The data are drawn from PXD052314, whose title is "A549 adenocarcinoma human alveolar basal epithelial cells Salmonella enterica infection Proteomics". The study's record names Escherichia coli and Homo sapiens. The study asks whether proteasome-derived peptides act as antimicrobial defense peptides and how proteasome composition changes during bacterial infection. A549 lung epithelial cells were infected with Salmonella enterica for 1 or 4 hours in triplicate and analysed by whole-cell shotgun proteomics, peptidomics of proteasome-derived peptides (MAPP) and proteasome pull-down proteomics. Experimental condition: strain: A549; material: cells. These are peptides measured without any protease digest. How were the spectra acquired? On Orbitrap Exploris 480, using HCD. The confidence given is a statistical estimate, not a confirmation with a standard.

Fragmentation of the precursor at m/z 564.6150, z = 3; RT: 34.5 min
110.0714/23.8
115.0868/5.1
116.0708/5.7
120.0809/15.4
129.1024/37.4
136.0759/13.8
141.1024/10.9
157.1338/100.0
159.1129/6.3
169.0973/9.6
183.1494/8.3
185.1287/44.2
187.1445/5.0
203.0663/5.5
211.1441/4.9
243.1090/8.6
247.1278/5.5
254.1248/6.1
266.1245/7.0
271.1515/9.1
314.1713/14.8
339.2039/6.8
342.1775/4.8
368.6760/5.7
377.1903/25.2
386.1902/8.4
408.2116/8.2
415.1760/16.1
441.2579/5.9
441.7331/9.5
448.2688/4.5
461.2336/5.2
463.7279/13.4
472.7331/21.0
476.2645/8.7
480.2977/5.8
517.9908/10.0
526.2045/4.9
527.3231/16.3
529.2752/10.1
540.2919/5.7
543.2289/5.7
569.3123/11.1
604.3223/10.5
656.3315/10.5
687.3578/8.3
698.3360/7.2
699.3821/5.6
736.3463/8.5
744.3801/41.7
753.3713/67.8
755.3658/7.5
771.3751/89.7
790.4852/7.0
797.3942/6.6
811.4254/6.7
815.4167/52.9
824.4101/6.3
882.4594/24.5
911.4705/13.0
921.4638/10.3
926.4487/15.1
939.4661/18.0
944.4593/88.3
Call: NRLGQSDPAPLQHQM [very high, 99%]
Mods: none; Molecular formula: C70H114N24O23S; Theoretical neutral mass: 1690.8209 Da; Mass error: +1.3 ppm; Backbone bonds with an ion: 8 of 14; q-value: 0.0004; From protein: Transketolase (TKT, P29401); Protein positions: 185-199; Protein's organism: Homo sapiens; Observed mass: 1690.823 Da; Residues the ladder does not order: N1-R2, L3-G4, S6-D7, P10-L11, H13-M15
Marked peaks: 415.1760 (y3) | 543.2289 (y4) | 753.3713 (y6) | 377.1903 (y6²⁺) | 824.4101 (y7) | 921.4638 (y8) | 461.2336 (y8²⁺) | 271.1515 (b2) | 441.2579 (b4) | 569.3123 (b5) | 771.3751 (b7) | 386.1902 (b7²⁺) | 939.4661 (b9) | 526.2045 (y4-NH3) | 736.3463 (y6-NH3) | 368.6760 (y6-NH3²⁺) | 254.1248 (b2-NH3) | 911.4705 (a9) | 339.2039 (internal PLQ) | 476.2645 (internal PLQH) | 604.3223 (internal PLQHQ) | 110.0714 (Imm-H)